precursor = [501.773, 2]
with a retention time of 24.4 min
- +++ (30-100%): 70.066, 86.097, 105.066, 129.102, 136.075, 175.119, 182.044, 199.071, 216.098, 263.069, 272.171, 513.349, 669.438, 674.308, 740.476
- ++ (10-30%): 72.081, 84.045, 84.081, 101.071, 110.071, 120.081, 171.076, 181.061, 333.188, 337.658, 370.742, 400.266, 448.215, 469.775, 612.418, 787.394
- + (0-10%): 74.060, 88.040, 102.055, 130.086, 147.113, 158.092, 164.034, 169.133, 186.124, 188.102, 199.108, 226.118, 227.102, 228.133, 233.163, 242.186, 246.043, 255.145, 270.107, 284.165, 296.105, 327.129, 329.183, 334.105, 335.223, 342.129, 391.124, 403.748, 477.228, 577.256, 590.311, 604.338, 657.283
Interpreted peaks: imm. P (70.07) | imm. V (72.08) | imm. K-17 (84.08) | imm. L/I (86.10) | a(1) (88.04) | y(1)-17 (158.09) | y(1) (175.12) | b(2)-64 (199.07) | internal AGV (228.13) | y(2)-17 (255.15) | b(2) (263.07) | b(3)-64 (270.11) | y(2) (272.17) | b(4)-64 (327.13) | b(3) (334.11) | y(6)(2+) (335.22) | y(7)(2+) (370.74) | b(4) (391.12) | y(3) (400.27) | parent-64(2+) (469.78) | y(4) (513.35) | y(5) (612.42) | y(6) (669.44) | y(7) (740.48)
Best candidate: DM[Oxidation]AGVLKPR
Certainty: 0.99
Next best: n/a
Mods: oxidation on M2 | Elemental formula: C42H75N13O13S | Bonds covered: 7 of 8 | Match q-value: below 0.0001 | Order not fixed by the main ion series: D1-M2

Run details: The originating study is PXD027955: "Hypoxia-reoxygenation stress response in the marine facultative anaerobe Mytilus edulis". Sample from Mytilus edulis. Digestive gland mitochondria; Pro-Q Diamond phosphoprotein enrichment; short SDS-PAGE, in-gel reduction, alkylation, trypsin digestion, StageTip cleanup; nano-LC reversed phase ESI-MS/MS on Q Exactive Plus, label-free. Conditions of this sample: material: digestive gland mitochondria; extract: phosphoprotein enrichment; treatment: normoxic control. The peptides result from digestion with trypsin.